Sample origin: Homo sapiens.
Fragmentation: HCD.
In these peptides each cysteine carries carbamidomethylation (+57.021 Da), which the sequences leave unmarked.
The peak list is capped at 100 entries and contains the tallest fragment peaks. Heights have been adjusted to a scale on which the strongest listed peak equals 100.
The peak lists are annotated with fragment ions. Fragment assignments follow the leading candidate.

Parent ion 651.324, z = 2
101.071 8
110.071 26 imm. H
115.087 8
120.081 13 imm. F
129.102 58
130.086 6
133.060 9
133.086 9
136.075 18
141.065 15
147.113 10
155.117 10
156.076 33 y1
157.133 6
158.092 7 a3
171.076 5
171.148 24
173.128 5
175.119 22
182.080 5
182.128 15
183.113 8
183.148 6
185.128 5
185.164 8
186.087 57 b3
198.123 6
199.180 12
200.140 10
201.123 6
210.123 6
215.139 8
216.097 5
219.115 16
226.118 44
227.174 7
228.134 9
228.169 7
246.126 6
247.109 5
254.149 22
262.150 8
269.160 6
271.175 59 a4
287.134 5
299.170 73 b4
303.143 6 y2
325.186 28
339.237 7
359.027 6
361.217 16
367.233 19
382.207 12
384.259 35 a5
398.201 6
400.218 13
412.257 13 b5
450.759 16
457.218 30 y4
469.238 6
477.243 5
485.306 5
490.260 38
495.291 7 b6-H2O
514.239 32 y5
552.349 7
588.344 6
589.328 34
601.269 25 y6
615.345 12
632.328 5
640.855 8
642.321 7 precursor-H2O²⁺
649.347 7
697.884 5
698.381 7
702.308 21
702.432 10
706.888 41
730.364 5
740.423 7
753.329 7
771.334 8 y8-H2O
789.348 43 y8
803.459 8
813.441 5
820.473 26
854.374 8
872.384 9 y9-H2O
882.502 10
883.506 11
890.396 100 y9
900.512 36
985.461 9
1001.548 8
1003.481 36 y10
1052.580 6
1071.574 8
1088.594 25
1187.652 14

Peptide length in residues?
The peptide has 14 residues.

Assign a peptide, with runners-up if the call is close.
GGALLTSTSGPGFH (prob. 0.99)

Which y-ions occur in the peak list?
y1, y2, y4, y5, y6, y8, y9 and y10.

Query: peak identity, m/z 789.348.
The peak at m/z 789.348 is the ion y8, which here means the last 8 residues (STSGPGFH), charge 1+.

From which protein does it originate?
Erlin-2 (ERLIN2, O94905), residues 37 to 50.

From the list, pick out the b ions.
b3, b4 and b5.